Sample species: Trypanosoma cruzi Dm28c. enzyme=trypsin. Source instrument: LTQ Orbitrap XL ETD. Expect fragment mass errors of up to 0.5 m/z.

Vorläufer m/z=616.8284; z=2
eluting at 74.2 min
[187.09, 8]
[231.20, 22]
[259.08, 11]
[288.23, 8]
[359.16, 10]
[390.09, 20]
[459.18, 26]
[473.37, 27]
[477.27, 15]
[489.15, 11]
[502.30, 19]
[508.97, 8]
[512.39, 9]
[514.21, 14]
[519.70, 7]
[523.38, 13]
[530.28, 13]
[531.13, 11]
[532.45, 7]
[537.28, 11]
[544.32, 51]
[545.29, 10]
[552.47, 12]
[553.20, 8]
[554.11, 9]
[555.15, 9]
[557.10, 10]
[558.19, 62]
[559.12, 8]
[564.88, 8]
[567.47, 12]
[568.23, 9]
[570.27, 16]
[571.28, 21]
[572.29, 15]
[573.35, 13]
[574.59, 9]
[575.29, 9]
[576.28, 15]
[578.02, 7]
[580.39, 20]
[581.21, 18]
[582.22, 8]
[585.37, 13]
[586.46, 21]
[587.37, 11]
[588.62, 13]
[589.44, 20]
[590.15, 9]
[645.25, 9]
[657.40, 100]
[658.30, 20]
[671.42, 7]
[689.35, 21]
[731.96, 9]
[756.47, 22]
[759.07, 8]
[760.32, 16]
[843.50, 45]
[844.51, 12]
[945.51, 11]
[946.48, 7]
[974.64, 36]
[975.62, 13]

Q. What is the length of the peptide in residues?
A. 11 amino acid residues.

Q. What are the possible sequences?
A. (+26)-TMMSVLANALR
Assignment confidence: 85%

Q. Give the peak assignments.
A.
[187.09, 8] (n/a)
[231.20, 22] (a2+)
[259.08, 11] (b2+)
[288.23, 8] (y2+)
[359.16, 10] (y3+)
[390.09, 20] (b3+)
[459.18, 26] (b4-H2O+)
[473.37, 27] (y4+)
[477.27, 15] (b4+)
[489.15, 11] (n/a)
[502.30, 19] (n/a)
[508.97, 8] (n/a)
[512.39, 9] (n/a)
[514.21, 14] (n/a)
[519.70, 7] (n/a)
[523.38, 13] (n/a)
[530.28, 13] (n/a)
[531.13, 11] (n/a)
[532.45, 7] (n/a)
[537.28, 11] (n/a)
[544.32, 51] (y5+)
[545.29, 10] (y5+ iso1)
[552.47, 12] (n/a)
[553.20, 8] (y10++)
[554.11, 9] (n/a)
[555.15, 9] (n/a)
[557.10, 10] (n/a)
[558.19, 62] (b5-H2O+)
[559.12, 8] (b5-H2O+ iso1)
[564.88, 8] (n/a)
[567.47, 12] (n/a)
[568.23, 9] (n/a)
[570.27, 16] (n/a)
[571.28, 21] (n/a)
[572.29, 15] (n/a)
[573.35, 13] (n/a)
[574.59, 9] (n/a)
[575.29, 9] (n/a)
[576.28, 15] (b5+)
[578.02, 7] (n/a)
[580.39, 20] (n/a)
[581.21, 18] (n/a)
[582.22, 8] (n/a)
[585.37, 13] (n/a)
[586.46, 21] (n/a)
[587.37, 11] (n/a)
[588.62, 13] (n/a)
[589.44, 20] (n/a)
[590.15, 9] (n/a)
[645.25, 9] (n/a)
[657.40, 100] (y6+)
[658.30, 20] (y6+ iso1)
[671.42, 7] (b6-H2O+)
[689.35, 21] (b6+)
[731.96, 9] (n/a)
[756.47, 22] (y7+)
[759.07, 8] (n/a)
[760.32, 16] (b7+)
[843.50, 45] (y8+)
[844.51, 12] (y8+ iso1)
[945.51, 11] (b9+)
[946.48, 7] (b9+ iso1)
[974.64, 36] (y9+)
[975.62, 13] (y9+ iso1)

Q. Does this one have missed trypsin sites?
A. No site was missed.

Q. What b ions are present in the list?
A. b2, b3, b4, b5, b6, b7 and b9.